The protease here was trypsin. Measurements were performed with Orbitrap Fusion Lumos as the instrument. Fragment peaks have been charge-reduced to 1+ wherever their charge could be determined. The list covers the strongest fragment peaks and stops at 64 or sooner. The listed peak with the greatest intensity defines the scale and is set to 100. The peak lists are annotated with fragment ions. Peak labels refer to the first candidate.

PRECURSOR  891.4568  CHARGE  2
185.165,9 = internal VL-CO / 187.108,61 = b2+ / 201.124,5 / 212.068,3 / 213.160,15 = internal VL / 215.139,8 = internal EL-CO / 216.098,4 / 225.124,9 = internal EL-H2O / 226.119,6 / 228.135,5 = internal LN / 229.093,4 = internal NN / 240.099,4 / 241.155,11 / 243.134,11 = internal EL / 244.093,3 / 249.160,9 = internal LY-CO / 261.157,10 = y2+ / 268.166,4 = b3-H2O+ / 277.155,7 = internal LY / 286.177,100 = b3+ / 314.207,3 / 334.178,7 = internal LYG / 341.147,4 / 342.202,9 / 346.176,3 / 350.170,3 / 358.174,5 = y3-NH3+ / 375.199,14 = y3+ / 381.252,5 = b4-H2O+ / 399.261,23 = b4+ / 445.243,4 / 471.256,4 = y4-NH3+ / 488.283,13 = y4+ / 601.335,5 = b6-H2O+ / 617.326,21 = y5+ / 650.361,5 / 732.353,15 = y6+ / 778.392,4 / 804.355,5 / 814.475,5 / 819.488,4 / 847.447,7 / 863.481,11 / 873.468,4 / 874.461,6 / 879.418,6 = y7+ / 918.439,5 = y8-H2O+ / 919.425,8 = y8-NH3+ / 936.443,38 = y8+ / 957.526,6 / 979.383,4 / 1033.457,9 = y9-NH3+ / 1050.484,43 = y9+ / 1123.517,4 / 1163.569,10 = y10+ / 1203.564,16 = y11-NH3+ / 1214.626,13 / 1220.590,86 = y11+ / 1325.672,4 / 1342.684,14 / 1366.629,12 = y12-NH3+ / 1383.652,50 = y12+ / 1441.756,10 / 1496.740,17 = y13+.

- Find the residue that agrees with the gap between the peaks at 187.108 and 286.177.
  The gap comes to 99.069. The residue that fits is valine (V), residue mass 99.068.

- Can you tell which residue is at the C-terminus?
  Lysine, i.e. K.

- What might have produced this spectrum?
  {"SVVLYGLNGFDELNNK": "99%"}

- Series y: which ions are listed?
  y2, y3, y4, y5, y6, y7, y8, y9, y10, y11, y12 and y13.